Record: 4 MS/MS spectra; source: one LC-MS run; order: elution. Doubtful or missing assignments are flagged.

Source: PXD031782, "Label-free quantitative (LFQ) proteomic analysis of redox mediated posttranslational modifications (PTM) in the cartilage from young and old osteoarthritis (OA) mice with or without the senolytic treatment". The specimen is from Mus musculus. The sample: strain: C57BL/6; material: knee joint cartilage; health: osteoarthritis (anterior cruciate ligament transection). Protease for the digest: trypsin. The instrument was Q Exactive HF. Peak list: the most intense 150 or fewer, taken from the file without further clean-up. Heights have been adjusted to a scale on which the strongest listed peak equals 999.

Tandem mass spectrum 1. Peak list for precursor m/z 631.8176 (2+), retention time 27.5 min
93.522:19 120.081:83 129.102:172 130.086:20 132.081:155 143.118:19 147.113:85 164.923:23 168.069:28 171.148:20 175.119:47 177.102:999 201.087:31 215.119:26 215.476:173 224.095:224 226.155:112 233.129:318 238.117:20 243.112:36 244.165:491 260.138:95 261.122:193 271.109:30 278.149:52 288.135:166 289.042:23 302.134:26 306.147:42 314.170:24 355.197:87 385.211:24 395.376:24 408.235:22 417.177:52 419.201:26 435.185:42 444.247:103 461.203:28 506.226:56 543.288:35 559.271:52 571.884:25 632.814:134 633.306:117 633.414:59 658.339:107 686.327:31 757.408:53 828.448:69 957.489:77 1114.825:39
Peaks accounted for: 147.11 y1; 244.17 y2; 444.25 y4; 559.27 y5; 658.34 y6; 757.41 y7; 828.45 y8; 957.49 y9; 306.15 b2; 435.19 b3; 506.23 b4; 129.10 y1-H2O; 130.09 y1-NH3; 226.16 y2-H2O; 355.20 y3-H2O; 288.14 b2-H2O; 417.18 b3-H2O; 177.10 a1; 278.15 a2; 201.09 int. EA; 302.13 int. TEA; 314.17 int. VVD; 385.21 int. AVVD; 120.08 imm(F)
Proposed sequence: (cam)-FTEAVVDAEPK (likely)

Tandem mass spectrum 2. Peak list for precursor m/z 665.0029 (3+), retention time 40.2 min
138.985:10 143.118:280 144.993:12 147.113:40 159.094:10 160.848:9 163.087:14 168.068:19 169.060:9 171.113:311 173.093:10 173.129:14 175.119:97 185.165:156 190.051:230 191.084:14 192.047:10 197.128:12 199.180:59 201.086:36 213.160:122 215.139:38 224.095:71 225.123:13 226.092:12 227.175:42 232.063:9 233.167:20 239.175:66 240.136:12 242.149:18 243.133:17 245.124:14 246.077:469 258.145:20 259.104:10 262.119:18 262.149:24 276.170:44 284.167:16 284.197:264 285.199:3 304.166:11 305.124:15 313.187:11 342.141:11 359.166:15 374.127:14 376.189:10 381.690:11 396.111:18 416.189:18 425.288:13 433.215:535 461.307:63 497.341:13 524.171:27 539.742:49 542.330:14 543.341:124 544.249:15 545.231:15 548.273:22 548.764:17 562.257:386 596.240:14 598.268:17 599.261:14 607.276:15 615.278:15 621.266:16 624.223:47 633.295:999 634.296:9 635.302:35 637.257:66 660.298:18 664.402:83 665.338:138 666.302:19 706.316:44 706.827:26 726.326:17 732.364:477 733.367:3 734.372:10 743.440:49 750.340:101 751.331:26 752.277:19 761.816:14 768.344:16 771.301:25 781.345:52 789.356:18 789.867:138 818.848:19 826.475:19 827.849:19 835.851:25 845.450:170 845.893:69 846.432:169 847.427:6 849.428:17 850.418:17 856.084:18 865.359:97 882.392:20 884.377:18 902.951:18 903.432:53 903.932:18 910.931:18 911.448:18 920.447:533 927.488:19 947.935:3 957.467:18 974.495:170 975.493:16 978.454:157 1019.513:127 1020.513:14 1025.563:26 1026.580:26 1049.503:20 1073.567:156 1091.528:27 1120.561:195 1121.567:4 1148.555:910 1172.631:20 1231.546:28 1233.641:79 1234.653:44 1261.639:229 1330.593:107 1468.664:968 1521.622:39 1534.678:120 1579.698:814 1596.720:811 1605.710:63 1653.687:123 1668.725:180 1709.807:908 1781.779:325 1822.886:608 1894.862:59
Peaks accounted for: 175.12 y1; 262.15 y2; 376.19 y3; 433.22 y4; 562.26 y5; 633.30 y6; 732.36 y7; 845.45 y8; 974.50 y9; 1073.57 y10; 1468.66 y14; 1596.72 y15; 1709.81 y16; 1822.89 y17; 171.11 b2; 284.20 b3; 920.45 b9; 1019.51 b10; 1148.56 b11; 1261.64 b12; 245.12 y2-NH3; 359.17 y3-NH3; 416.19 y4-NH3; 544.25 y5-H2O; 545.23 y5-NH3; 615.28 y6-H2O; 957.47 y9-NH3; 726.33 y14-NH3++; 1579.70 y15-NH3; 789.87 y15-H2O++; 902.95 y17-H2O++; 143.12 a2; 1120.56 a11; 1233.64 a12; 173.09 int. AE-CO; 185.17 int. VL-CO; 199.18 int. LL-CO; 201.09 int. AE; 213.16 int. VL; 215.14 int. EL-CO; 225.12 int. EL-H2O; 227.18 int. LL; 242.15 int. LQ; 243.13 int. EL; 259.10 int. GSN; 396.11 int. GSND(na); 285.20 b3 isotope; 634.30 y6 isotope; 733.37 y7 isotope; 975.49 y9 isotope; 1020.51 b10 isotope; 1121.57 a11 isotope; 1234.65 a12 isotope
Proposed sequence: AVLLQGSNDVELVAEGNSR and a sodium ion in place of a proton (+21.982 Da), position not fixed by the fragments (very likely)

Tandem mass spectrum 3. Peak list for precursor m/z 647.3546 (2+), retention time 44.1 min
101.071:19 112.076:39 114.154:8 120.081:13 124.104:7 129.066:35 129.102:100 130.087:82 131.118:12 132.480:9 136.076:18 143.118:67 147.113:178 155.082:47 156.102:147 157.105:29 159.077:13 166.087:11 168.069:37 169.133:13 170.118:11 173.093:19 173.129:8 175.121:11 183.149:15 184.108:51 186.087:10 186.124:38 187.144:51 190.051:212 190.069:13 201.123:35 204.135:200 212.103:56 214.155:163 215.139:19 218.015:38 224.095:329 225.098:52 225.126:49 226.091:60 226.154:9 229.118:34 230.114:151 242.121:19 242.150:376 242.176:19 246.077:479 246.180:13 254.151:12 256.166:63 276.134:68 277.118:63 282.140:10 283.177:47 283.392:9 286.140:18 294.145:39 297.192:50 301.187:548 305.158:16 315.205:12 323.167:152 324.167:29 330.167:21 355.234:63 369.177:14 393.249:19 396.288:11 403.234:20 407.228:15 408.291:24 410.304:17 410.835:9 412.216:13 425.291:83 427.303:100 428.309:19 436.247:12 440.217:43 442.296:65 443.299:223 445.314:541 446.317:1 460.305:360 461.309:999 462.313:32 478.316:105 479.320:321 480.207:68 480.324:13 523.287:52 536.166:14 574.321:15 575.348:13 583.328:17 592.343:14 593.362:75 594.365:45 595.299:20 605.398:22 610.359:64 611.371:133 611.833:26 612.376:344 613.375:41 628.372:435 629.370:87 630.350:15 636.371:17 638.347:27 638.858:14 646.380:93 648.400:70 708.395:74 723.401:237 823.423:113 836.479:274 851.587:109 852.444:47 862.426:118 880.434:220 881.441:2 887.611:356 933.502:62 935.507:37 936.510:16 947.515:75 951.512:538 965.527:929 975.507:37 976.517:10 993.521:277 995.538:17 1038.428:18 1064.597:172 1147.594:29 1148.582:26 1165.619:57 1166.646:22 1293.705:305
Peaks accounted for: no assignments
Proposed sequence: unassigned

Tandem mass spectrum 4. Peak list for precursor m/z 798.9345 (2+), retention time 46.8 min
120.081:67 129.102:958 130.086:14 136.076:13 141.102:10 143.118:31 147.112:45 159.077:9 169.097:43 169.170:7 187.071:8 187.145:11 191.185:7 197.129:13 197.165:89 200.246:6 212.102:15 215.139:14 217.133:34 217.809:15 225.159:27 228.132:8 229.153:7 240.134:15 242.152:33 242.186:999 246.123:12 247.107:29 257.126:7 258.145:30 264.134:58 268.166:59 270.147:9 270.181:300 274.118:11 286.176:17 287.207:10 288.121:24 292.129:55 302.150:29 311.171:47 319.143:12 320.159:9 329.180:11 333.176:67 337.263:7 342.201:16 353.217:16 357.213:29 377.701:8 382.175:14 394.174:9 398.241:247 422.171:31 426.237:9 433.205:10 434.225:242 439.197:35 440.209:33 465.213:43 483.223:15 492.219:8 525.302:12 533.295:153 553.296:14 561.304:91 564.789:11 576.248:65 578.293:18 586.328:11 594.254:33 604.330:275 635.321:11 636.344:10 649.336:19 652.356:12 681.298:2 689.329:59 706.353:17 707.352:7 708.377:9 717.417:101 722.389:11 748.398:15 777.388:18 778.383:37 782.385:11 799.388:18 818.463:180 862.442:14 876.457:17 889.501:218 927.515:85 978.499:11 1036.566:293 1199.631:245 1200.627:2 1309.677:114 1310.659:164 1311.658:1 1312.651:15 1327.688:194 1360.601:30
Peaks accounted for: 147.11 y1; 333.18 y3; 434.23 y4; 533.30 y5; 604.33 y6; 717.42 y7; 818.46 y8; 889.50 y9; 1036.57 y10; 1199.63 y11; 1327.69 y12; 270.18 b2; 398.24 b3; 561.30 b4; 708.38 b5; 130.09 y1-NH3; 258.15 y2-H2O; 1309.68 y12-H2O; 1310.66 y12-NH3; 862.44 b7-H2O; 129.10 a1; 242.19 a2; 159.08 int. TG; 187.07 int. GE; 187.15 int. TI-CO; 197.13 int. TI-H2O; 215.14 int. TI; 242.15 int. IQ; 264.13 int. QY-CO; 268.17 int. ATI-H2O; 286.18 int. ATI; 288.12 int. TGE; 292.13 int. QY; 302.15 int. FAT-H2O; 320.16 int. FAT; 329.18 int. AVTG; 357.21 int. ATIA; 382.18 int. YFA; 439.20 int. QYF; 483.22 int. YFAT; 120.08 imm(F); 136.08 imm(Y); 1200.63 y11 isotope; 1311.66 y12-NH3 isotope
Proposed sequence: (cam)-VIQYFATIAVTGEK (toss-up)